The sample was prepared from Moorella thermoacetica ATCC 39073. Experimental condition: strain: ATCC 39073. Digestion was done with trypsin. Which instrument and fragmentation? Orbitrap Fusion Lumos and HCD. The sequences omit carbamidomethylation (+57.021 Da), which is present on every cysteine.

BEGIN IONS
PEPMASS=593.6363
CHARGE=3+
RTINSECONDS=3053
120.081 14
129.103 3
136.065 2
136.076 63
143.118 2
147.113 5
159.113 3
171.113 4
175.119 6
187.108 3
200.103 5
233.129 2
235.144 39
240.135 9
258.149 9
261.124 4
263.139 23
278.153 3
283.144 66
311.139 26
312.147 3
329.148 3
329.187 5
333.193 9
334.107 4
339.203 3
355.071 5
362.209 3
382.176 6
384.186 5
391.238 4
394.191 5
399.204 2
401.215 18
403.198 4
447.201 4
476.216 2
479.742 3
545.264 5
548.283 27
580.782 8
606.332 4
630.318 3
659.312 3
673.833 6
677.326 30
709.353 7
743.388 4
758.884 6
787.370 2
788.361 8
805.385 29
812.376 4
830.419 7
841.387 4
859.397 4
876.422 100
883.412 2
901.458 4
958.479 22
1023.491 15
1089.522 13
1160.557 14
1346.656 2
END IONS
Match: VYVASVAMGASHSQLMK [0.99]
Modifications: none
Formula: C77H127N21O23S2
Mass error: +0.9 ppm
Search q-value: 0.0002
Protein match: Pyruvate:ferredoxin oxidoreductase (Moth_0064, Q2RMD6)
Taxon: Moorella thermoacetica
Cleavage: one end was not made by the enzyme
Order taken from the database: V1-Y2, S13-Q14
Annotation:
147.11  y1
278.15  y2
391.24  y3
606.33  y5
743.39  y6
830.42  y7
901.46  y8
958.48  y9
479.74  y9++
1089.52  y10
545.26  y10++
1160.56  y11
580.78  y11++
630.32  y12++
1346.66  y13
673.83  y13++
709.35  y14++
758.88  y15++
263.14  b2
362.21  b3
129.10  y1-H2O
261.12  y2-NH3
235.14  a2
136.08  imm(Y)